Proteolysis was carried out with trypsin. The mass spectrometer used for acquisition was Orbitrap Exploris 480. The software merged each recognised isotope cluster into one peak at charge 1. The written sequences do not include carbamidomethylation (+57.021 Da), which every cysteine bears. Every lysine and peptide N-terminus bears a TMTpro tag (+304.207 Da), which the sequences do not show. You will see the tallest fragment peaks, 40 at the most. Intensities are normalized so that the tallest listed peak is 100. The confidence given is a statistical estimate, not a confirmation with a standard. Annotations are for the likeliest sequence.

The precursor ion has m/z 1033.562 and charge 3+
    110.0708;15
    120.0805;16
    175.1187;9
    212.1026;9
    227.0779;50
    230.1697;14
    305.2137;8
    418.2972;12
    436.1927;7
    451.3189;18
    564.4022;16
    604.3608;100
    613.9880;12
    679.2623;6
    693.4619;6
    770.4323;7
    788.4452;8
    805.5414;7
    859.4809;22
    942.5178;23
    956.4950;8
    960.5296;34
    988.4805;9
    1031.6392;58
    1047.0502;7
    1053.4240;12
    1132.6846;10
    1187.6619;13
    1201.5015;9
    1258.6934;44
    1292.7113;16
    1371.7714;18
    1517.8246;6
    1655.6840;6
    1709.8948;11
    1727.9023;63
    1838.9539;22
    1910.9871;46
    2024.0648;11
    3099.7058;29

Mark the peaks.
451.3189 = y1+ +K, 564.4022 = y2+ +L, 805.5414 = y4+ +LQ, 1031.6392 = y6+ +PE, 1132.6846 = y7+ +T, 1292.7113 = y8+ +C, 1727.9023 = y12+, 418.2972 = b1+ +L, 604.3608 = b3+ +AD, 788.4452 = b5+ +PS, 859.4809 = b6+ +A, 960.5296 = b7+ +T, 1187.6619 = b9+ +LN, 1258.6934 = b10+ +A, 1371.7714 = b11+ +L, 1709.8948 = y12-H2O+, 770.4323 = b5-H2O+, 942.5178 = b7-H2O+, 212.1026 = int PN, 436.1927 = int PNSH, 110.0708 = immonium H, 305.2137 = intact tag

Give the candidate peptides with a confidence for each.
LADPSATLNALPNSHCTPELQLK, very high

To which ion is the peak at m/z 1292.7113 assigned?
Identity of m/z 1292.7113: y8+ - the last 8 residues (CTPELQLK), charge 1+.

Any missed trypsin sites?
The peptide contains none.

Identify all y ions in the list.
y1, y2, y4, y6, y7, y8 and y12.

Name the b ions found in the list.
b1, b3, b5, b6, b7, b9, b10 and b11.